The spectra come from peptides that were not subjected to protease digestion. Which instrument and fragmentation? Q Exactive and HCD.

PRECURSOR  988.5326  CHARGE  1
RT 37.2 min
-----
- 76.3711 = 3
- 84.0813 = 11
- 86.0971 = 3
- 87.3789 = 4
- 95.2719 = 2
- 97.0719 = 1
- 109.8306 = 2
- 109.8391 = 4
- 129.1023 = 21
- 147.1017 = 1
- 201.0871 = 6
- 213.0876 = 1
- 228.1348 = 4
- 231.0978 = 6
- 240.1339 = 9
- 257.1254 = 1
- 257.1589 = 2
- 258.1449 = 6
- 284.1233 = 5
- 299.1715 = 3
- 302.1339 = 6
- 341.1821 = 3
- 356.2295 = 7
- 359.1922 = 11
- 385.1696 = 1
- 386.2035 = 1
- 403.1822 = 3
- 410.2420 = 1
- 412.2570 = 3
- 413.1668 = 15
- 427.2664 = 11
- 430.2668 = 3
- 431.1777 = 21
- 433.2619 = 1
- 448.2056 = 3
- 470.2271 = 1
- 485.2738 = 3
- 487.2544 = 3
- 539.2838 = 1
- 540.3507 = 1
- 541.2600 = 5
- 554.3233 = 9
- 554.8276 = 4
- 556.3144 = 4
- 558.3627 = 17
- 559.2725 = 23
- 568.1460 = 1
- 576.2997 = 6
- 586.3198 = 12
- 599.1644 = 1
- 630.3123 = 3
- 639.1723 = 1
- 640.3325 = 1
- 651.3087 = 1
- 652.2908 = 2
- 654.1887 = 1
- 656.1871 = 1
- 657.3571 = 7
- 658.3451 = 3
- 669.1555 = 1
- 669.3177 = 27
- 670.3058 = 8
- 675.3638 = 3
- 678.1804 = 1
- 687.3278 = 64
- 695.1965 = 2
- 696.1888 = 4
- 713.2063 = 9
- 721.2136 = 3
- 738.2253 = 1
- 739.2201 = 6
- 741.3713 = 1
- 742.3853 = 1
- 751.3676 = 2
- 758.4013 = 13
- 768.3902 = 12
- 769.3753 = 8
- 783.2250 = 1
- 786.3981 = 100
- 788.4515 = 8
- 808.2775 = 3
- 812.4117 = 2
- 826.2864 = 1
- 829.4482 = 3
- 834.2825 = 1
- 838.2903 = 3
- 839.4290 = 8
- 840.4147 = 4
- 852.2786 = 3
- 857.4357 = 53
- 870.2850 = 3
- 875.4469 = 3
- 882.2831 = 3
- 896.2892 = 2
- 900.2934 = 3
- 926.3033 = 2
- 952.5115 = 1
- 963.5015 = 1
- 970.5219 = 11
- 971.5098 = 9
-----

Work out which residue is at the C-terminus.
Residue: leucine or isoleucine (L/I).

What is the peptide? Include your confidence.
AETEKQVAL
Probability correct: 99%

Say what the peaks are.
84.0813 -> immonium K-NH3, 86.0971 -> immonium L/I, 201.0871 -> b2+, 213.0876 -> internal-ET-H2O, 228.1348 -> internal-QV, 231.0978 -> internal-ET, 240.1339 -> internal-EK-H2O, 257.1589 -> internal-KQ, 258.1449 -> internal-EK, 299.1715 -> internal-QVA, 302.1339 -> b3+, 341.1821 -> internal-TEK-H2O, 356.2295 -> internal-KQV, 359.1922 -> internal-TEK, 386.2035 -> internal-EKQ, 403.1822 -> a4+, 412.2570 -> y4-H2O+, 413.1668 -> b4-H2O+, 427.2664 -> internal-KQVA, 430.2668 -> y4+, 431.1777 -> b4+, 485.2738 -> internal-EKQV, 487.2544 -> internal-TEKQ, 541.2600 -> b5-H2O+, 558.3627 -> y5+, 559.2725 -> b5+, 669.3177 -> b6-H2O+, 670.3058 -> b6-NH3+, 687.3278 -> b6+, 758.4013 -> a7+, 768.3902 -> b7-H2O+, 769.3753 -> b7-NH3+, 786.3981 -> b7+, 788.4515 -> y7+, 839.4290 -> b8-H2O+, 840.4147 -> b8-NH3+, 857.4357 -> b8+, 970.5219 -> prec-H2O+, 971.5098 -> prec-NH3+

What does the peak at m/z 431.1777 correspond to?
What appears at m/z 431.1777 is b4+, namely the first 4 residues (AETE), charge 1+.

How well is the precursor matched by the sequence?
The expected m/z is 988.5310, making the error +1.7 ppm.

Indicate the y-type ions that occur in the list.
y4, y5 and y7.